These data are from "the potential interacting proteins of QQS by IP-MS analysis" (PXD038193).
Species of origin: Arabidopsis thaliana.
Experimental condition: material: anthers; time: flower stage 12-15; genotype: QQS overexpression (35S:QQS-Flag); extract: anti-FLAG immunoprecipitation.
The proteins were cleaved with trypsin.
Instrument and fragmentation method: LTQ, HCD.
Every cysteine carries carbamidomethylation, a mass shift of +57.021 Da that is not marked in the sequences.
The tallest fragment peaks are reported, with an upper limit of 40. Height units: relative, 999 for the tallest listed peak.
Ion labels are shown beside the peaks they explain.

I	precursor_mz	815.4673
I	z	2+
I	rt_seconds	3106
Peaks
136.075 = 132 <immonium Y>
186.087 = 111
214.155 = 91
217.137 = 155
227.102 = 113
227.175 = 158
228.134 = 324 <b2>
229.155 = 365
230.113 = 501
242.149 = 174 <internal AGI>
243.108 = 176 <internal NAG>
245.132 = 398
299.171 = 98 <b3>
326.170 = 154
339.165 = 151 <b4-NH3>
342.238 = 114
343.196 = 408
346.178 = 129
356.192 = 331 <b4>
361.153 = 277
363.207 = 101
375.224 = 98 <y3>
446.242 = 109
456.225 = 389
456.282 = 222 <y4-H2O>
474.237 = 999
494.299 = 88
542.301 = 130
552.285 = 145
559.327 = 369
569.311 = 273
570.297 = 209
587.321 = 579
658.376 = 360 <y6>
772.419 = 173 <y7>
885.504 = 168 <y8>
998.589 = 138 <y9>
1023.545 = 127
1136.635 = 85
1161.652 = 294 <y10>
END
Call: INAGIYLLNPSVLDK
Confidence: near certain, 99%
Other contenders: none
Molecular formula: C75H124N18O22
Precursor error: +3.9 ppm
Organism: Arabidopsis thaliana
Precursor neutral mass: 1628.920 Da
Order taken from the database: I1-N2, P10-V12, L13-K15